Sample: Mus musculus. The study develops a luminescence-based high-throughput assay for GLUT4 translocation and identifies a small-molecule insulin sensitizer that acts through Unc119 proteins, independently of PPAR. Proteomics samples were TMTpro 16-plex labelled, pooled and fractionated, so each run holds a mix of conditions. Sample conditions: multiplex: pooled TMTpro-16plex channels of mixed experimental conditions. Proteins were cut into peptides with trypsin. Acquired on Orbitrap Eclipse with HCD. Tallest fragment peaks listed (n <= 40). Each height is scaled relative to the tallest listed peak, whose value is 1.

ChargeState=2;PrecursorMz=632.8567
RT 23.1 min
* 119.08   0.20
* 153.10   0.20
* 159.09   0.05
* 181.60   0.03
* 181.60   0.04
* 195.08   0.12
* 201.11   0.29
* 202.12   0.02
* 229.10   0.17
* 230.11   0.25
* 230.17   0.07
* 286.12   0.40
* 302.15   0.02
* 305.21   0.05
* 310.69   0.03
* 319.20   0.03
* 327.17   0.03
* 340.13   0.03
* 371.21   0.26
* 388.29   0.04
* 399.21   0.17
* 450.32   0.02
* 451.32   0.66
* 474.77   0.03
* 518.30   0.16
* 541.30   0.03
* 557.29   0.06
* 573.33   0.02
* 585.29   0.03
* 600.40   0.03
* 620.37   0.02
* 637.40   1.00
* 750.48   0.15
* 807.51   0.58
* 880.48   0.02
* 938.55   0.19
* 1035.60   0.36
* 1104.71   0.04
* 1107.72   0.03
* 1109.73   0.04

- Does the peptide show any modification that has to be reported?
  Yes (a TMTpro tag on K8).

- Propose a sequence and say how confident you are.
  {"TQPMGLWK[+304.2071]": "99%"}

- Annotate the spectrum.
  {"159.09": "imm W", "201.11": "internal PM-CO", "202.12": "a2+", "229.10": "internal PM", "230.11": "b2+", "286.12": "internal PMG", "302.15": "internal MGL", "305.21": "intact tag", "327.17": "b3+", "399.21": "internal PMGL", "451.32": "y1+", "518.30": "y6++", "585.29": "internal PMGLW", "620.37": "y2-NH3+", "637.40": "y2+", "750.48": "y3+", "807.51": "y4+", "938.55": "y5+", "1035.60": "y6+"}

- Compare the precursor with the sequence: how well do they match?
  +1.4 ppm, based on a calculated m/z of 632.8558.

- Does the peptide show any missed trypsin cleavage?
  None were missed.

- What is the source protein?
  Alpha-methylacyl-CoA racemase (Amacr, O09174), residues 197 to 204.